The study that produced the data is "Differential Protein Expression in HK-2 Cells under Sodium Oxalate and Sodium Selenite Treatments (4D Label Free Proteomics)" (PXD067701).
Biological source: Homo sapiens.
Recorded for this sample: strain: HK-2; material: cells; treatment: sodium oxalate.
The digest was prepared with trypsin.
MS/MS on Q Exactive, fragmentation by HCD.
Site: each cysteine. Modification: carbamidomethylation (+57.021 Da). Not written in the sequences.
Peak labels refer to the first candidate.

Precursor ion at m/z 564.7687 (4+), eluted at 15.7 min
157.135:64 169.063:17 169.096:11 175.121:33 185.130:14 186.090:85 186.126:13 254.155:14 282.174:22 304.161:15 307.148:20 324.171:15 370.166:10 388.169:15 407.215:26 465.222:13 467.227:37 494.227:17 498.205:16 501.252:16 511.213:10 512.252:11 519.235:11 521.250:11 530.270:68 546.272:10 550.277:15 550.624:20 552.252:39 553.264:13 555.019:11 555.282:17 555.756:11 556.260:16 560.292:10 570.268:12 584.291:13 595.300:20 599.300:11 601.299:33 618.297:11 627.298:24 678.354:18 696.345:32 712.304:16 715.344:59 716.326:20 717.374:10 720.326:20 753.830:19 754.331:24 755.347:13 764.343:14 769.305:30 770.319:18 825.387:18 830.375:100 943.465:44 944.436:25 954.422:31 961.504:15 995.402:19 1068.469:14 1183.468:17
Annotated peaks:
ion	m/z
y1	175.121
y2	304.161
y3	467.227
y5	696.345
y6	825.387
y7	954.422
y9++	570.268
y10++	627.298
y12++	720.326
y14+++	552.252
b3	388.169
b4	501.252
b13++	716.326
y10-H2O++	618.297
b5-H2O	584.291
Best hit: SYHITQSGENGKEETQYER (secure)
Modified residues: none
Molecular formula: C94H142N28O37
Bonds covered: 12 of 18
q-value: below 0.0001
Organism: Homo sapiens
Neutral mass: 2255.046 Da
Residues whose order the peaks leave open: S1-H3, Q6-S7, G8-E9, G11-K12, T15-Q16